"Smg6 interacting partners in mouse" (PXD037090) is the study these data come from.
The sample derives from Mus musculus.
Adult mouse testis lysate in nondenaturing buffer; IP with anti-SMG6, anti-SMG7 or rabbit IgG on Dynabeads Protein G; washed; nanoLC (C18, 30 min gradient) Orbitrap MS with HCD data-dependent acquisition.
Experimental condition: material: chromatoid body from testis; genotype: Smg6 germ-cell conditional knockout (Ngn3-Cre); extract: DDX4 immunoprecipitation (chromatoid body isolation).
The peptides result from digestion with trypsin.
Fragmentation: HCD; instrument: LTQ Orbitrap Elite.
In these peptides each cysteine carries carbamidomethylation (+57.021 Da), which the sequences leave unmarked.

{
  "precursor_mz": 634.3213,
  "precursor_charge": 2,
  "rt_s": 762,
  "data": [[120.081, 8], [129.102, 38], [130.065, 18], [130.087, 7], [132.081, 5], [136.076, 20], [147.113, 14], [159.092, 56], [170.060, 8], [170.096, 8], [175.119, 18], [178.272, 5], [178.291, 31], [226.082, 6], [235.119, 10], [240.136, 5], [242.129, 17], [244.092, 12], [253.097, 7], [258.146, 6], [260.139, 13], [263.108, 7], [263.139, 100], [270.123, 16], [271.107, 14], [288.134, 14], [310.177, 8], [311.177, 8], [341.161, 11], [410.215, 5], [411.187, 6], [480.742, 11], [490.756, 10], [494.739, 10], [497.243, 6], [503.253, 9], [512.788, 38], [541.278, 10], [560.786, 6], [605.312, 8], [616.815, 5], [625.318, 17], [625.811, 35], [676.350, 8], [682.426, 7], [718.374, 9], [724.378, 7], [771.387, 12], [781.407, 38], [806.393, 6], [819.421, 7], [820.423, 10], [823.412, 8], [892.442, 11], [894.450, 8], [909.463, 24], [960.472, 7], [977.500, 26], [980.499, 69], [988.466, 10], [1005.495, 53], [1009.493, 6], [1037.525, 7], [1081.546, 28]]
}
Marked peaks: y2 +PF 263.139, y4 +PH 497.243, y6 +AR 724.378, y7 +G 781.407, y8 +Q 909.463, y9 +A 980.499, y9^2 490.756, y10 +T 1081.546, y10^2 541.278, b2 +WT 288.134, b7 771.387, b9 +PH 1005.495, b9^2 503.253, y8-NH3 892.442, b2-H2O 270.123, b3-H2O 341.161, b9-NH3 988.466, b9-NH3^2 494.739, a2 260.139, a9 977.500, precursor-H2O^2 625.318, precursor-NH3^2 625.811, internal-PH 235.119, immonium F 120.081, immonium W 159.092
Top hit: WTAQGARPHPF (prob. 0.99)
Formula: C59H82N18O14; Monoisotopic mass: 1266.6258 Da; Cleavages seen: 7 of 10; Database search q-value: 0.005; From protein: Polyadenylate-binding protein 1 (Pabpc1, P29341); Protein positions: 437-447; Cleavage: one end was not made by the enzyme